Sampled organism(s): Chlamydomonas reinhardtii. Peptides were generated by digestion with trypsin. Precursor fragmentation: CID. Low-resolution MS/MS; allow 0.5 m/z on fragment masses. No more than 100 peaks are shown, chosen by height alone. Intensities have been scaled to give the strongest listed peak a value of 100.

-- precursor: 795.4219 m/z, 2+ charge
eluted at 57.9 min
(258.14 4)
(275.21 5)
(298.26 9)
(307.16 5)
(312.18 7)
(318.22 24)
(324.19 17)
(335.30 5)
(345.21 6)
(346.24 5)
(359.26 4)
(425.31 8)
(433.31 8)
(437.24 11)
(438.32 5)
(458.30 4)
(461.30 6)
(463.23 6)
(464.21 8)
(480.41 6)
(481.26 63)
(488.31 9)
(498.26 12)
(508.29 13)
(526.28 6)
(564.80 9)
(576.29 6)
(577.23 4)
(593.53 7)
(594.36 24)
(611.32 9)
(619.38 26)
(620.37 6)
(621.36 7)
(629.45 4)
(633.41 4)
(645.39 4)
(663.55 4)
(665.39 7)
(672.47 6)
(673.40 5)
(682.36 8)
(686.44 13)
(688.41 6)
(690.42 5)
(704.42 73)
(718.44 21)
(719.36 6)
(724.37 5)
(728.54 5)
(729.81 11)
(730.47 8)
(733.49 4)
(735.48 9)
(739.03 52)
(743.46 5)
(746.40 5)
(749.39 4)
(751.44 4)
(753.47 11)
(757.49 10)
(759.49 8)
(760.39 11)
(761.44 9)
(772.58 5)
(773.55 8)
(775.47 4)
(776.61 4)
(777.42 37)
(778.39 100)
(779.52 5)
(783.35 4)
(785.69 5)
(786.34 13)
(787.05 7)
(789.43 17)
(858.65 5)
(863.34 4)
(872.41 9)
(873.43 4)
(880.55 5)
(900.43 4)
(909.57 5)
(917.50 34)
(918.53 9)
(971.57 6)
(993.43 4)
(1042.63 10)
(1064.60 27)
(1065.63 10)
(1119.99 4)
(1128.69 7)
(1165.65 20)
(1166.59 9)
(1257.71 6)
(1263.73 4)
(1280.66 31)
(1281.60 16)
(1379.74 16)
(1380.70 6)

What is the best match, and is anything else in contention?
LPVDTFQAVMELAR
Confidence: 0.99

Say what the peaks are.
739.03 = y(13)(2+), 917.50 = y(8), 1280.66 = y(11), 1064.60 = y(9), 619.38 = y(5), 718.44 = y(6), 1165.65 = y(10), 789.43 = y(7), 1281.60 = y(11) iso1, 1379.74 = y(12), 786.34 = prec-18(2+), 508.29 = b(5)-18, 498.26 = a(5), 1065.63 = y(9) iso1, 872.41 = b(8), 918.53 = y(8) iso1, 488.31 = y(4), 1166.59 = y(10) iso1, 425.31 = b(4), 1380.70 = y(12) iso1, 620.37 = y(5) iso1, 971.57 = b(9), 719.36 = y(6) iso1, 526.28 = b(5), 673.40 = b(6), 690.42 = y(12)(2+), 873.43 = b(8) iso1, 359.26 = y(3), 1263.73 = y(11)-17, 645.39 = a(6), 783.35 = b(7)-18

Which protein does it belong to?
Uncharacterized protein (CHLRE_06g284500v5, A8J275), residues 201 to 214.